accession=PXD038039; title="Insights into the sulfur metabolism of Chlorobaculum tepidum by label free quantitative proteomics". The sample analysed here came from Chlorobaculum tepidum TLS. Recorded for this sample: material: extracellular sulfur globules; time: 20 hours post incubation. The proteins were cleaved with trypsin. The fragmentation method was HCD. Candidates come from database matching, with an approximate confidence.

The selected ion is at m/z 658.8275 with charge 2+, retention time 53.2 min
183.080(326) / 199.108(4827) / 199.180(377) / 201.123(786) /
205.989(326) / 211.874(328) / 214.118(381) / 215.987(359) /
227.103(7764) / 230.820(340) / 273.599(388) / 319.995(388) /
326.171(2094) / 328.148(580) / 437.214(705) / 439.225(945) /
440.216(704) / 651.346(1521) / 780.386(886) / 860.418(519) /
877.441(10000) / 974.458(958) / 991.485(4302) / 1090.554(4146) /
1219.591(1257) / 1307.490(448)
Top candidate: PEVNPETIFDR
Assignment confidence: confident
Alternative assignments: none found
Modifications: none; Molecular formula: C58H89N15O20; Intensity explained: 91%; Backbone bonds with an ion: 7 of 10; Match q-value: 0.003; Cleavage: one end was not made by the enzyme
Peaks accounted for:
199.108: a2
214.118: int. VN
227.103: b2
326.171: b3
328.148: int. PET
437.214: y3
439.225: y7²⁺
440.216: b4
651.346: y5
780.386: y6
860.418: y7-NH3
877.441: y7
974.458: y8-NH3
991.485: y8
1090.554: y9
1219.591: y10